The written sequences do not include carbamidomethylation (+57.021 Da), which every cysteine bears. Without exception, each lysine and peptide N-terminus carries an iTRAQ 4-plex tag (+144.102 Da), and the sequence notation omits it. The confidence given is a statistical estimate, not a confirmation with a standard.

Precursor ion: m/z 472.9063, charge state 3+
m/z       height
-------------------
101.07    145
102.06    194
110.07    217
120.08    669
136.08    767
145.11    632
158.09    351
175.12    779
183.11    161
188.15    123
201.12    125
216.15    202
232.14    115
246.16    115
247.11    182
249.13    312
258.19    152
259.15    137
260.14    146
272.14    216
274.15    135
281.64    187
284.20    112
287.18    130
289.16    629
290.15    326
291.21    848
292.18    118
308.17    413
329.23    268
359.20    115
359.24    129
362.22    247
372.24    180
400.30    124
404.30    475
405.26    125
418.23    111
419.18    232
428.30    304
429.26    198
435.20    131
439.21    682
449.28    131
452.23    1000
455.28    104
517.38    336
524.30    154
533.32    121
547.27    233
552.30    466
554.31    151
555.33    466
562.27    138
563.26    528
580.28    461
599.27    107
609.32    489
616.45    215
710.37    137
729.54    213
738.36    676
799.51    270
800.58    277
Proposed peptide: YMIGEVQYGGR [99%]
Modifications: only the fixed ones
Molecular formula: C60[13C]3H97N16[15N]O18S
Calculated monoisotopic mass: 1415.6989 Da
Cleavages seen: 10 of 10
Precursor neutral mass: 1415.697 Da
Residues whose order the peaks leave open: none
Interpreted peaks: 452.23 = y4, 175.12 = y1, 136.08 = imm Y, 439.21 = b2, 738.36 = b5, 145.11 = intact tag, 289.16 = y3, 563.26 = y5-NH3, 609.32 = b4, 552.30 = b3, 580.28 = y5, 308.17 = b1, 158.09 = y1-NH3, 272.14 = y3-NH3, 102.06 = imm E, 524.30 = a3, 101.07 = imm Q, 710.37 = a5, 435.20 = y4-NH3, 232.14 = y2

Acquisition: Sample organism: Mus musculus. Experimental condition: material: sperm; itraq mix: Cmtm4 knockout and wild type. Proteins were proteolysed with trypsin. Instrument used: Q Exactive.